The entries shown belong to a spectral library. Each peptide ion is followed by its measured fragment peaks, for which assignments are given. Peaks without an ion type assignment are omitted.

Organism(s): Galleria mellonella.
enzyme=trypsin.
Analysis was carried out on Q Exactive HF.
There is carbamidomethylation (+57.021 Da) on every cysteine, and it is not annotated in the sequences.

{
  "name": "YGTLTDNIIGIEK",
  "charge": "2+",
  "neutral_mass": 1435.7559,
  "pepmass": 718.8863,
  "data": [[215.140, 13, "TL internal"], [221.093, 58, "b2"], [254.151, 11, "GTL-H2O internal"], [258.145, 28, "y2-H2O"], [272.160, 8, "GTL internal"], [276.158, 33, "y2"], [304.130, 48, "b3-H2O"], [322.140, 61, "b3"], [331.127, 15, "TDN internal"], [343.164, 10, "DNI internal"], [446.261, 85, "y4"], [518.256, 8, "b5-H2O"], [559.347, 59, "y5"], [599.839, 19, "y11-H2O++"], [672.427, 15, "y6"], [710.376, 12, "p-NH3++"], [786.470, 24, "y7"], [901.503, 42, "y8"], [1002.546, 100, "y9"], [1115.636, 38, "y10"], [1273.697, 16, "y12"]]
}
Confidence in the match: 99%

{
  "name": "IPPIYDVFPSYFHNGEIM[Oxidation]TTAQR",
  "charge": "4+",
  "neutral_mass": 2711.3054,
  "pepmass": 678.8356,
  "data": [[211.145, 37, "b2"], [308.198, 36, "b3"], [330.146, 14, "PSY-H2O internal"], [332.163, 6, "FPS internal"], [348.158, 16, "PSY internal"], [362.175, 9, "y6++"], [374.214, 35, "y3"], [378.165, 7, "YDV internal"], [421.280, 9, "b4"], [471.263, 28, "PPIY internal"], [475.264, 45, "y4"], [489.235, 28, "PIYD internal"], [558.303, 7, "y5-H2O"], [576.312, 94, "y5"], [586.289, 93, "PPIYD internal"], [589.946, 11, "y15+++"], [605.304, 17, "y11-CH4SO++"], [632.282, 18, "PSYFH internal"], [637.303, 17, "y11++"], [659.351, 31, "y6-CH4SO"], [685.358, 61, "PPIYDV internal"], [699.374, 42, "b6"], [705.338, 10, "y6-H2O"], [710.839, 7, "y12++"], [723.346, 28, "y6"], [746.329, 11, "PSYFHN internal"], [770.448, 27, "a7"], [772.438, 17, "y7-CH4SO"], [792.366, 12, "y13++"], [798.441, 100, "b7"], [803.884, 10, "y14-CH4SO++"], [826.881, 8, "y14-H2O++"], [827.376, 9, "y14-NH3++"], [835.885, 15, "y14++"], [852.413, 39, "y15-CH4SO++"], [875.406, 24, "y15-H2O++"], [884.412, 59, "y15++"], [938.945, 8, "b16++"], [939.451, 11, "b16++ isotope"], [945.509, 17, "b8"], [958.494, 29, "y9-CH4SO"], [1022.493, 23, "y9"], [1072.541, 37, "y10-CH4SO"], [1136.540, 25, "y10"], [1209.598, 20, "y11-CH4SO"], [1273.600, 14, "y11"]]
}
Confidence in the match: 99%

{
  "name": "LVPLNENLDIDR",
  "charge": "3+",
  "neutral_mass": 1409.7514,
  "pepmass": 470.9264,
  "data": [[200.140, 3, "LN-CO internal"], [201.124, 12, "LD-CO internal"], [202.120, 2, "y3++"], [211.144, 23, "PL internal"], [213.160, 25, "b2"], [216.099, 3, "NE-CO internal"], [226.083, 8, "NE-H2O internal"], [228.135, 6, "LN internal"], [229.118, 8, "LD internal"], [244.093, 10, "NE internal"], [273.120, 13, "y2-NH3"], [290.146, 32, "y2"], [310.213, 2, "b3"], [325.188, 36, "PLN internal"], [340.126, 4, "NEN-H2O internal"], [343.162, 2, "NLD internal"], [357.178, 2, "LNE internal"], [358.137, 8, "NEN internal"], [386.204, 3, "y3-NH3"], [403.231, 93, "y3"], [454.233, 27, "PLNE internal"], [500.247, 5, "y4-H2O"], [501.236, 6, "y4-NH3"], [518.258, 100, "y4"], [568.274, 25, "PLNEN internal"], [591.298, 4, "y10-NH3++"], [591.794, 4, "y10-NH3++ isotope"], [599.807, 7, "y10++"], [631.343, 32, "y5"], [728.357, 9, "y6-NH3"], [745.384, 23, "y6"], [856.411, 3, "y7-H2O"], [874.426, 14, "y7"], [971.449, 14, "y8-NH3"], [988.471, 54, "y8"], [1084.528, 9, "y9-NH3"], [1101.552, 25, "y9"]]
}
Confidence in the match: 99%

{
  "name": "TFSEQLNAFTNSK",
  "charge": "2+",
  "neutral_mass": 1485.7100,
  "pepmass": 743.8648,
  "data": [[207.113, 1, "FS-CO internal"], [214.156, 1, "QL-CO internal"], [216.099, 2, "TN internal"], [216.135, 1, "y2-H2O"], [217.081, 11, "SE internal"], [217.098, 1, "FS-H2O internal"], [221.129, 100, "a2"], [228.135, 2, "LN internal"], [234.145, 14, "y2"], [235.109, 3, "FS internal"], [240.098, 3, "EQ-H2O internal"], [242.151, 1, "QL internal"], [249.124, 27, "b2"], [258.109, 3, "EQ internal"], [299.173, 3, "LNA internal"], [318.146, 8, "b3-H2O"], [327.130, 4, "SEQ-H2O internal"], [331.161, 5, "y3-NH3"], [333.156, 3, "NAF internal"], [336.156, 7, "b3"], [345.141, 12, "SEQ internal"], [348.189, 12, "y3"], [356.194, 1, "QLN internal"], [427.231, 2, "QLNA internal"], [431.226, 3, "y4-H2O"], [432.209, 4, "y4-NH3"], [434.204, 2, "NAFT internal"], [437.202, 1, "a4"], [447.189, 5, "b4-H2O"], [449.236, 24, "y4"], [458.225, 3, "SEQL internal"], [465.197, 3, "b4"], [502.762, 3, "y9-H2O++"], [503.256, 2, "y9-NH3++"], [575.242, 2, "b5-H2O"], [578.299, 3, "y5-H2O"], [579.284, 3, "y5-NH3"], [593.258, 2, "b5"], [596.305, 21, "y5"], [649.329, 2, "y6-H2O"], [650.318, 2, "y6-NH3"], [667.342, 17, "y6"], [688.330, 2, "b6-H2O"], [706.344, 1, "b6"], [763.376, 2, "y7-H2O"], [764.359, 6, "y7-NH3"], [781.385, 30, "y7"], [873.409, 2, "b8-H2O"], [874.399, 2, "b8-NH3"], [876.459, 2, "y8-H2O"], [877.447, 3, "y8-NH3"], [891.419, 2, "b8"], [894.469, 22, "y8"], [1004.515, 2, "y9-H2O"], [1005.503, 12, "y9-NH3"], [1022.523, 10, "y9"], [1133.563, 2, "y10-H2O"], [1134.554, 2, "y10-NH3"], [1151.570, 7, "y10"], [1220.593, 4, "y11-H2O"], [1221.587, 6, "y11-NH3"], [1238.605, 24, "y11"]]
}
Confidence in the match: 99%